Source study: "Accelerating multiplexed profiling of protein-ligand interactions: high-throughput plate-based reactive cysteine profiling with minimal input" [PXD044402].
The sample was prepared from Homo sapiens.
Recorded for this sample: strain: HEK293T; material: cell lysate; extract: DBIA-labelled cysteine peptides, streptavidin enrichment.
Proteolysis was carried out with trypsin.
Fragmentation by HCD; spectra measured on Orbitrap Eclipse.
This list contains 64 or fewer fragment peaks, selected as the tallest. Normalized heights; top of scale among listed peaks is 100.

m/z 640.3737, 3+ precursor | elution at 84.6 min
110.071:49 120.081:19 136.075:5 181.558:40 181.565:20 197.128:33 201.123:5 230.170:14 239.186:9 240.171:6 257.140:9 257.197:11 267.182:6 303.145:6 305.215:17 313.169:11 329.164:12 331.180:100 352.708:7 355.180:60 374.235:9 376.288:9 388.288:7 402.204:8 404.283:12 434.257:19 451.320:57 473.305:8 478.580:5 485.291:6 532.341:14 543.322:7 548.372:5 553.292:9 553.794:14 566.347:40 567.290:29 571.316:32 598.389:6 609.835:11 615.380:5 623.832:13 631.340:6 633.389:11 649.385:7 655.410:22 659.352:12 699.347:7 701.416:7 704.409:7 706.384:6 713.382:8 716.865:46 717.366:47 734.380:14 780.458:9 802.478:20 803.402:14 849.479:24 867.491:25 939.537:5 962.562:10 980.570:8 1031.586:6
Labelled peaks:
m/z 451.320: y1
m/z 598.389: y2
m/z 655.410: y3
m/z 802.478: y4
m/z 939.537: y5
m/z 404.283: b1
m/z 532.341: b2
m/z 633.389: b3
m/z 780.458: b4
m/z 867.491: b5
m/z 980.570: b6
m/z 615.380: b3-H2O
m/z 849.479: b5-H2O
m/z 962.562: b6-H2O
m/z 376.288: a1
m/z 110.071: Imm-H
m/z 120.081: Imm-F
m/z 305.215: whole tag
Suggested sequence: [TMTpro]-VQTFSIHFGFK[TMTpro]
Confidence: 0.99
Other contenders: none found
Molecular formula: C80[13C]14H141N17[15N]4O21
Error: +1.6 ppm
Intensity explained: 30%
Bonds covered: 10 of 10
Species: Homo sapiens
Measured neutral mass: 1918.099 Da